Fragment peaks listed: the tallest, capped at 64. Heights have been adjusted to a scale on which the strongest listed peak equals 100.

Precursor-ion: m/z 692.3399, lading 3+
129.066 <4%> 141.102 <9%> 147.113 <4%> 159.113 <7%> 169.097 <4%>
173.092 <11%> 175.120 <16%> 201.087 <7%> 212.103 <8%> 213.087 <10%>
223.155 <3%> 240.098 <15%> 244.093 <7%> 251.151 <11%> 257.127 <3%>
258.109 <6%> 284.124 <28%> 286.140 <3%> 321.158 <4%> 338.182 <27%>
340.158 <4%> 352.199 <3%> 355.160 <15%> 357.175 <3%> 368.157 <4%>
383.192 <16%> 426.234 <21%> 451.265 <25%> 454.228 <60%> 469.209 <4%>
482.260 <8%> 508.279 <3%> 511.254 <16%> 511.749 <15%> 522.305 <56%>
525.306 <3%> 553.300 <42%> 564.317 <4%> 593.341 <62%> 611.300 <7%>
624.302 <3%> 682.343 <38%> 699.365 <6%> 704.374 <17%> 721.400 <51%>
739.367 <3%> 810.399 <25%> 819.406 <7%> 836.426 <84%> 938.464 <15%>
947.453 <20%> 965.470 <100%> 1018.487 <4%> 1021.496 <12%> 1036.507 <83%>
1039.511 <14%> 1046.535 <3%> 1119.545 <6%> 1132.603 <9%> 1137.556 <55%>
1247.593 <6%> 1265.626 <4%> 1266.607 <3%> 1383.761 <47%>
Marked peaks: 175.120 = y1, 338.182 = y2, 451.265 = y3, 522.305 = y4, 593.341 = y5, 721.400 = y6, 836.426 = y7, 965.470 = y8, 1036.507 = y9, 1137.556 = y10, 1265.626 = y11, 169.097 = b2, 284.124 = b3, 355.160 = b4, 454.228 = b5, 553.300 = b6, 682.343 = b7, 810.399 = b8, 938.464 = b9, 1039.511 = b10, 321.158 = y2-17, 704.374 = y6-17, 819.406 = y7-17, 947.453 = y8-18, 1018.487 = y9-18, 1119.545 = y10-18, 1247.593 = y11-18, 624.302 = y11-18^2, 1021.496 = b10-18, 141.102 = a2, 426.234 = a5, 525.306 = a6, 173.092 = int(TA), 201.087 = int(AE), 213.087 = int(PD), 240.098 = int(EQ-18), 244.093 = int(DQ), 257.127 = int(QQ), 258.109 = int(EQ), 286.140 = int(DAV), 357.175 = int(VEQ), 383.192 = int(PDAV), 482.260 = int(PDAVV), 611.300 = int(PDAVVE)
Peptide call: APDAVVEQQTAEDQAALYR (secure, 99%)
PTMs: none | Formula: C88H139N25O33 | Cleavages seen: 17 of 18 | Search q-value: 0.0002 | Protein: Peroxisomal multifunctional enzyme type 2 (LOC113504311, A0A7E5WQC5) | Location: 471-489

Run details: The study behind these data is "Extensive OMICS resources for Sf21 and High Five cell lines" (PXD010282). Species listed for the study: Spodoptera frugiperda and Trichoplusia ni. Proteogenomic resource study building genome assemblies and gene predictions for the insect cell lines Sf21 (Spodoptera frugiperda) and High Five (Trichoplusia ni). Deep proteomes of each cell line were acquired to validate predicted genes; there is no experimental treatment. Sample conditions: strain: High Five; material: cells; extract: tryptic peptides, high pH reversed-phase prefractionated; method: MaxQuant Andromeda peak list, HCD FTMS. The protease used was trypsin. Fragment peaks have been charge-reduced to 1+ wherever their charge could be determined.